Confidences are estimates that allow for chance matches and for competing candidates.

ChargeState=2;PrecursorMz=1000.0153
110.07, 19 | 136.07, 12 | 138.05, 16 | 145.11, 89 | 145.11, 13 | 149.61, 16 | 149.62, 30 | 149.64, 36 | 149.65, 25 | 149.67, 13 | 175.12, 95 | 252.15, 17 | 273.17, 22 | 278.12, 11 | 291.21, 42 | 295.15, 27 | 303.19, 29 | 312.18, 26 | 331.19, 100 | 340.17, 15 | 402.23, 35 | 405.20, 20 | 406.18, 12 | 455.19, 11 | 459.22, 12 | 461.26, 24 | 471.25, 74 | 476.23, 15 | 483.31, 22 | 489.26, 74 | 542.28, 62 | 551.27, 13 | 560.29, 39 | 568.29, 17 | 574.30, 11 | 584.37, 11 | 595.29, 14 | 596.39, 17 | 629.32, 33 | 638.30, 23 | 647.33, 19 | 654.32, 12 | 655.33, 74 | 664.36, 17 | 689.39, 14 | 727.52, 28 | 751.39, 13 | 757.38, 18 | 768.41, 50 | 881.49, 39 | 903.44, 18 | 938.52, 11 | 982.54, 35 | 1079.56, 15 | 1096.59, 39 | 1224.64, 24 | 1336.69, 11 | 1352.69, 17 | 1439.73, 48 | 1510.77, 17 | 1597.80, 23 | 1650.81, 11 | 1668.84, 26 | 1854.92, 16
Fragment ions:
* 175.12 = y(1)
* 312.18 = y(2)
* 568.29 = y(4)
* 655.33 = y(5)
* 768.41 = y(6)
* 881.49 = y(7)
* 982.54 = y(8)
* 1096.59 = y(9)
* 1224.64 = y(10)
* 1352.69 = y(11)
* 1439.73 = y(12)
* 1510.77 = y(13)
* 1597.80 = y(14)
* 1668.84 = y(15)
* 331.19 = b(1)
* 402.23 = b(2)
* 489.26 = b(3)
* 560.29 = b(4)
* 647.33 = b(5)
* 903.44 = b(7)
* 295.15 = y(2)-NH3
* 551.27 = y(4)-NH3
* 638.30 = y(5)-NH3
* 751.39 = y(6)-NH3
* 1079.56 = y(9)-NH3
* 471.25 = b(3)-H2O
* 542.28 = b(4)-H2O
* 629.32 = b(5)-H2O
* 757.38 = b(6)-H2O
* 303.19 = a(1)
* 461.26 = a(3)
* 110.07 = immonium H
* 145.11 = intact tag
Interpretation: [iTRAQ4plex]-WASASQQNTLLSQQHR
Posterior probability: 99%
Formula: C82[13C]3H135N28[15N]O27
Calculated monoisotopic mass: 1998.0153 Da
Mass error: +0.4 ppm
Intensity explained: 70%
From protein: IQ domain-containing protein N (Iqcn, A0A1D5RMD1)
Location: 1348-1363
Organism: Mus musculus
Measured neutral mass: 1998.016 Da
Residues the ladder does not order: none

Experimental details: Sampled organism(s): Mus musculus. The sample: material: sperm; itraq mix: Cmtm4 knockout and wild type. The digest was prepared with trypsin. Source instrument: Q Exactive.